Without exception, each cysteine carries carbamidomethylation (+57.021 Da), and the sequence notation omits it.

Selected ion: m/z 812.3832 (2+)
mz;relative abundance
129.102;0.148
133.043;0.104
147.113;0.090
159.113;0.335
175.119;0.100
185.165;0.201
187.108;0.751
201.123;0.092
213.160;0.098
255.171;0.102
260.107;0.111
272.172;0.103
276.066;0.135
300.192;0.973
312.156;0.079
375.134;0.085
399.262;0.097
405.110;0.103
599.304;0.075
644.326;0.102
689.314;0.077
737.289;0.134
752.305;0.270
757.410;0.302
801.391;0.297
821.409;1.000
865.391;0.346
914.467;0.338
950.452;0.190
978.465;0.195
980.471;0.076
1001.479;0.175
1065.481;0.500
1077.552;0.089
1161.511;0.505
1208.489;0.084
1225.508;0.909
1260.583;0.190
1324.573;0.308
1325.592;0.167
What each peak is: 147.113 [y1] | 821.409 [y7] | 950.452 [y8] | 1065.481 [y9] | 1225.508 [y10] | 1324.573 [y11] | 187.108 [b2] | 300.192 [b3] | 399.262 [b4] | 129.102 [y1-18] | 757.410 [y7-64] | 1001.479 [y9-64] | 1161.511 [y10-64] | 1208.489 [y10-17] | 1260.583 [y11-64] | 159.113 [a2] | 185.165 [internal VI-28] | 213.160 [internal VI] | 260.107 [internal VC] | 276.066 [internal CD] | 375.134 [internal VCD] | 405.110 [internal CDE] | 133.043 [imm C(cam)]
Putative peptide: SVIVCDEPSTM(ox)ELK, high
Modifications: oxidation on M11; Formula: C67H114N16O26S2; Bonds covered: 7 of 13; Protein: Glucosamine-6-phosphate deaminase (nagB, A0A7H8UJ96); Position in protein: 235-248; Observed mass: 1622.752 Da

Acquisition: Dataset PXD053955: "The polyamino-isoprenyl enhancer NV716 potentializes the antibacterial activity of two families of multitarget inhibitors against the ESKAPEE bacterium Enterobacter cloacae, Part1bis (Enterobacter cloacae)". The sample under study is from Enterobacter cloacae. Conditions of this sample: strain: ATCC 23355; material: cell lysate; extract: streptavidin enrichment of click-labelled proteins. The protease used was trypsin. Instrument: Q Exactive Plus. Where isotope peaks gave a fragment's charge, it was converted to its singly charged m/z.